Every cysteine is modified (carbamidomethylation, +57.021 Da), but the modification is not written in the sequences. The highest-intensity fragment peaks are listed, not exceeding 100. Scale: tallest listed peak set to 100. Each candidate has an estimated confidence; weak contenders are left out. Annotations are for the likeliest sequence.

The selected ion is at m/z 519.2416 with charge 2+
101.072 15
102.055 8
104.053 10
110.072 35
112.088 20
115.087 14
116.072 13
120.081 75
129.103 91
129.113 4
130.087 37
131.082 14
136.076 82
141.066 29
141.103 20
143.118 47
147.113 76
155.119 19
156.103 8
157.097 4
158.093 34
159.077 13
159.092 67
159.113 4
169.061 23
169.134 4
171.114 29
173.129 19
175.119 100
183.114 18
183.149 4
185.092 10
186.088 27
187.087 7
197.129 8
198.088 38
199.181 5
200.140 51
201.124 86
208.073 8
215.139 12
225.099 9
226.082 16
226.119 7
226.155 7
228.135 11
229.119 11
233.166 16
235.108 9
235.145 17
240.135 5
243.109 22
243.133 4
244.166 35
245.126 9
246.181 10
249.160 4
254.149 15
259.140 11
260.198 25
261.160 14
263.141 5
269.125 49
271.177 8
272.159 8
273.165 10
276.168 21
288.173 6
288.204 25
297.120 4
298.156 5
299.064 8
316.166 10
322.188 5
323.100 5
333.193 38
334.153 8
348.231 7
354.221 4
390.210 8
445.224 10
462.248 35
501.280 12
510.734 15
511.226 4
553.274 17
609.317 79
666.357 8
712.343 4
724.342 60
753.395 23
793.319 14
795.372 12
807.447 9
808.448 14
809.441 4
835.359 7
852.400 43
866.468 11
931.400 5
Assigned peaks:
112.088,imm. R-NH3
120.081,imm. F
129.113,imm. R
158.093,a2
159.092,imm. W
169.061,b2-NH3
175.119,y1
186.088,b2
225.099,b3-H2O
226.082,b3-NH3
243.109,b3
259.140,y2-NH3
276.168,y2
297.120,b4-NH3
445.224,y3-NH3
462.248,y3
510.734,prec-NH3++
609.317,y4
724.342,y5
795.372,y6
835.359,y7-NH3
852.400,y7
Best candidate: ANGADFWTR [high, 99%]
Elemental formula: C46H64N14O14
Monoisotopic mass: 1036.4726 Da
Intensity explained: 34%
Bond coverage: 7 of 8
Organism: Neurospora crassa
Observed mass: 1036.469 Da
Stretches of unproven order: A1-N2

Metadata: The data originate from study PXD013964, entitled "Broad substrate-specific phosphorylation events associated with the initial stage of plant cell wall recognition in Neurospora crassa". The analysed material came from Neurospora crassa. Protein digestion was performed with trypsin. The instrument in this experiment was Q Exactive.